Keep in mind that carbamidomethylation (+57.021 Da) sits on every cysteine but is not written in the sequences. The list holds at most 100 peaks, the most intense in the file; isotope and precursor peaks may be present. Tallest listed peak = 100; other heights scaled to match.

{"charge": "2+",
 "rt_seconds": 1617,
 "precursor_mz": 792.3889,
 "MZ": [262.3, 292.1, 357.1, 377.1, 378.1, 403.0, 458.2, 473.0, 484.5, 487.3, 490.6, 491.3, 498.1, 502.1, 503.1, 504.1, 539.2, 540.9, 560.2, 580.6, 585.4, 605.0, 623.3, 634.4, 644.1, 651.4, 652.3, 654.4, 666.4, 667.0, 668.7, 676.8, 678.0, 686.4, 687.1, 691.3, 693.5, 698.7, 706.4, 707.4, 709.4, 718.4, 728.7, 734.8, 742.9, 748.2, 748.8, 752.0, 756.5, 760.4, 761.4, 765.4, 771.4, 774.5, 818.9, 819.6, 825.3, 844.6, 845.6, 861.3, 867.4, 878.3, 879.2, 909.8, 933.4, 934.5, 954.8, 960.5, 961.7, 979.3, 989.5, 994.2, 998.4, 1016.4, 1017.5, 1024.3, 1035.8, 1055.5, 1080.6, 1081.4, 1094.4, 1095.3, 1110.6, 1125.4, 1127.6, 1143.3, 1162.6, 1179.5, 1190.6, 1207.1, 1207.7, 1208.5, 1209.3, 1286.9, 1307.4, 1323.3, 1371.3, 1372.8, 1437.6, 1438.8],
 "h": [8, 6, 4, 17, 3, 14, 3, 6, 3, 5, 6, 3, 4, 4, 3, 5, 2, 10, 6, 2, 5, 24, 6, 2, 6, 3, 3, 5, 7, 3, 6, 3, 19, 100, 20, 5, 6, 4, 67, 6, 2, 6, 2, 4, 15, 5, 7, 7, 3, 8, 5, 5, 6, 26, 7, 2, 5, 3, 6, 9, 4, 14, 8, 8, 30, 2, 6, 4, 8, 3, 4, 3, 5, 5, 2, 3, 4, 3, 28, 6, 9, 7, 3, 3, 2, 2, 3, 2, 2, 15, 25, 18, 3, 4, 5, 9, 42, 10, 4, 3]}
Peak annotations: {"262.3": "y2", "377.1": "y3", "378.1": "y3 isotope", "487.3": "b4-NH3", "540.9": "y9++", "605.0": "y10++ or y5", "623.3": "a5", "634.4": "b5-NH3", "651.4": "b5", "686.4": "y11++", "706.4": "y6", "707.4": "y6 isotope", "742.9": "y12++", "748.2": "b6-NH3", "765.4": "b6", "861.3": "b7-NH3", "878.3": "b7", "879.2": "b7 isotope", "933.4": "y8", "934.5": "y8 isotope", "1080.6": "y9", "1081.4": "y9 isotope", "1094.4": "b9", "1095.3": "b9 isotope", "1207.7": "b10", "1371.3": "y11", "1437.6": "b12"}
Interpretation: VIYQM(ox)NITDIDDK
Posterior probability: 99%
Modified residues: oxidation on M5; Formula: C68H110N16O25S; Mass error: +5.3 ppm; Protein's organism: Trypanosoma brucei; Neutral mass: 1582.763 Da; Order taken from the database: Y3-Q4, T8-D9

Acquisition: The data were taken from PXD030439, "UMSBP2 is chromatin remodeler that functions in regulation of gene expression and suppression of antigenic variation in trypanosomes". The sample derives from Trypanosoma brucei. Sample conditions: material: cell lysate; treatment: affinity pull-down with TbUMSBP2 bait; extract: high-salt eluate, SDS-PAGE gel band, tryptic digest. The protease used was trypsin. Spectra from LTQ Orbitrap, fragmentation method CID. Fragment m/z values are accurate only to about 0.5.